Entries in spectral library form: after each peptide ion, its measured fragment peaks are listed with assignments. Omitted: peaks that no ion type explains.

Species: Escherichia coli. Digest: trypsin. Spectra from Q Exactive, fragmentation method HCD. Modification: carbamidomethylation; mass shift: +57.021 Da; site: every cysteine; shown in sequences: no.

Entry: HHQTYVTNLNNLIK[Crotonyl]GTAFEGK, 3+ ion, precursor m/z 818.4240
- 110.072 29.8 imm H
- 120.081 14.7 imm F
- 129.102 24.1 y(1)-H2O
- 130.086 10.0 y(1)-NH3
- 136.076 21.5 imm Y
- 147.113 16.9 y(1)
- 200.139 14.2 internal-NL-CO
- 204.134 46.6 y(2)
- 216.098 15.0 internal-TN
- 228.134 17.4 internal-NL
- 229.093 12.9 internal-NN
- 254.149 10.6 internal-K[Crotonyl]G
- 275.125 40.1 b(2)
- 310.212 10.9 internal-IK[Crotonyl]
- 315.166 19.2 y(3)-H2O
- 325.149 12.3 b(5)-H2O 2+
- 333.177 20.4 y(3)
- 342.177 18.0 internal-NLN
- 383.686 10.2 b(6) 2+
- 385.172 13.6 b(3)-H2O
- 403.183 9.8 b(3)
- 425.201 17.1 b(7)-H2O 2+
- 434.209 9.7 b(7) 2+
- 480.246 27.8 y(4)
- 482.224 20.6 b(8)-H2O 2+
- 491.230 28.1 b(8) 2+
- 504.232 11.5 b(4)
- 547.773 26.1 b(9) 2+
- 551.283 25.9 y(5)
- 596.287 10.9 b(10)-NH3 2+
- 604.796 18.5 b(10) 2+
- 639.303 15.4 a(5)
- 649.281 8.4 b(5)-H2O
- 652.326 13.8 y(6)
- 653.308 30.8 b(11)-NH3 2+
- 661.817 44.2 b(11) 2+
- 667.295 23.9 b(5)
- 691.339 10.2 y(7)-H2O
- 709.352 100.0 y(7)
- 718.357 35.5 b(12) 2+
- 766.363 43.9 b(6)
- 849.398 16.5 b(7)-H2O
- 867.410 11.6 b(7)
- 905.473 93.0 y(8)
- 981.450 30.7 b(8)
- 1018.556 54.9 y(9)
- 1094.542 15.9 b(9)
- 1131.637 11.8 y(10)
- 1208.592 9.5 b(10)
- 1245.687 9.3 y(11)
- 1548.790 10.0 b(13)
Chance of being right: 0.99

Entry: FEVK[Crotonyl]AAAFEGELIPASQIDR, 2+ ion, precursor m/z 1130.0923
- 120.081 9.5 imm F
- 175.119 23.3 y(1)
- 219.113 2.4 internal-AF
- 240.170 3.3 internal-K[Crotonyl]A-CO
- 249.123 4.9 a(2)
- 268.165 7.0 internal-K[Crotonyl]A
- 277.118 19.5 b(2)
- 290.146 4.9 y(2)
- 296.196 11.5 internal-VK[Crotonyl]
- 339.202 12.3 internal-K[Crotonyl]AA
- 348.155 4.0 internal-AFE
- 367.234 8.7 internal-VK[Crotonyl]A
- 376.186 6.1 b(3)
- 384.188 2.1 internal-PASQ
- 403.231 3.5 y(3)
- 407.228 6.8 internal-EVK[Crotonyl]-H2O
- 410.238 3.8 internal-K[Crotonyl]AAA
- 425.239 5.1 internal-EVK[Crotonyl]
- 438.273 3.3 internal-VK[Crotonyl]AA
- 496.278 2.8 internal-EVK[Crotonyl]A
- 497.273 2.4 internal-PASQI
- 531.290 3.4 y(4)
- 572.308 7.1 b(4)
- 612.295 3.1 internal-PASQID
- 618.321 5.0 y(5)
- 643.344 6.2 b(5)
- 689.355 3.0 y(6)
- 714.381 7.9 b(6)
- 769.384 5.1 y(7)-NH3
- 785.418 7.0 b(7)
- 786.410 100.0 y(7)
- 899.493 13.4 y(8)
- 932.486 2.6 b(8)
- 1012.577 9.9 y(9)
- 1141.616 3.8 y(10)
- 1198.641 21.1 y(11)
- 1327.684 13.9 y(12)
- 1474.752 17.2 y(13)
- 1545.789 12.9 y(14)
- 1616.828 12.0 y(15)
- 1687.864 8.1 y(16)
Chance of being right: 0.99

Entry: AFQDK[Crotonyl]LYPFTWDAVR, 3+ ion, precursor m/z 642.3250
- 101.071 7.0 imm Q
- 120.081 31.4 imm F
- 136.076 100.0 imm Y
- 159.091 8.9 imm W
- 175.119 18.0 y(1)
- 191.118 17.9 a(2)
- 217.134 28.9 internal-PF-CO
- 219.113 6.0 b(2)
- 244.093 4.0 internal-QD
- 245.128 15.4 internal-PF
- 261.121 3.9 internal-YP
- 282.217 4.3 internal-K[Crotonyl]L-CO
- 310.214 4.4 internal-K[Crotonyl]L
- 312.155 13.4 internal-DK[Crotonyl]
- 345.225 32.0 y(3)
- 346.176 8.8 internal-PFT
- 347.175 4.6 b(3)
- 425.240 13.7 internal-DK[Crotonyl]L
- 440.214 9.3 internal-QDK[Crotonyl]
- 460.252 23.2 y(4)
- 487.247 11.0 y(8)-H2O 2+
- 646.331 27.2 y(5)
- 658.319 13.1 b(5)
- 747.379 47.1 y(6)
- 771.402 10.9 b(6)
- 876.437 3.6 y(7)-H2O
- 894.447 25.2 y(7)
- 934.474 4.0 b(7)
- 973.490 7.6 y(8)-H2O
- 991.500 54.9 y(8)
- 1154.566 3.4 y(9)
Chance of being right: 0.99

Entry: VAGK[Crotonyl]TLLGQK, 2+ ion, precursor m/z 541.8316
- 101.071 11.1 imm Q
- 129.102 60.9 y(1)-H2O
- 130.087 24.8 y(1)-NH3
- 143.118 100.0 a(2)
- 147.113 47.7 y(1)
- 171.113 61.3 b(2)
- 228.134 29.2 b(3)
- 254.150 23.3 b(5)-H2O 2+
- 257.162 11.0 y(2)-H2O
- 258.145 14.8 y(2)-NH3
- 325.187 20.8 internal-AGK[Crotonyl]
- 328.223 36.9 internal-TLL
- 332.193 59.7 y(3)
- 337.188 10.9 internal-GK[Crotonyl]T-H2O
- 355.198 16.6 internal-GK[Crotonyl]T
- 428.264 9.3 y(7) 2+
- 445.277 42.1 y(4)
- 492.293 8.9 y(9) 2+
- 558.360 26.7 y(5)
- 659.409 88.2 y(6)
- 855.527 11.0 y(7)
- 912.552 80.0 y(8)
- 983.588 50.7 y(9)
Chance of being right: 0.99